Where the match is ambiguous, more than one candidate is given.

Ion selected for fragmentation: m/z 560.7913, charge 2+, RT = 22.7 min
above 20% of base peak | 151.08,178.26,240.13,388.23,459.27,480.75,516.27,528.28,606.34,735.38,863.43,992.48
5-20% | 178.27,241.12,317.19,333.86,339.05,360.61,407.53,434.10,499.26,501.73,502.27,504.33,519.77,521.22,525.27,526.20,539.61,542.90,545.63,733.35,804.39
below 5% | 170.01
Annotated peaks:
ion	m/z
y3 +RAA	317.19
y4 +A	388.23
y5 +A	459.27
y6 +F	606.34
y7 +E	735.38
y8 +Q	863.43
y9 +E	992.48
b6	733.35
b7 +A	804.39
b8(2+) +R	480.75
b9(2+) +A	516.27
b2-H2O	240.13
b2-NH3	241.12
Peptide candidates:
* KEQEFAARAA, 0.99
Modifications: none; Molecular formula: C48H77N15O16; Calculated mass: 1119.5673 Da; Precursor mass error: +0.7 ppm; Matched intensity: 56%; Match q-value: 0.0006; From protein: Band 4.1-like protein 3 (EPB41L3, Q9Y2J2); Protein positions: 65-74; Organism: Homo sapiens

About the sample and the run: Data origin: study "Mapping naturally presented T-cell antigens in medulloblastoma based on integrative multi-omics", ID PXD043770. Organism: Homo sapiens. Sample details: material: brain tumor tissue; clinical group: medulloblastoma; extract: HLA class I immunoprecipitation (W6/32). Keep in mind that nobody digested this sample with a protease before measuring it. MS/MS on Orbitrap Fusion Lumos, fragmentation by CID.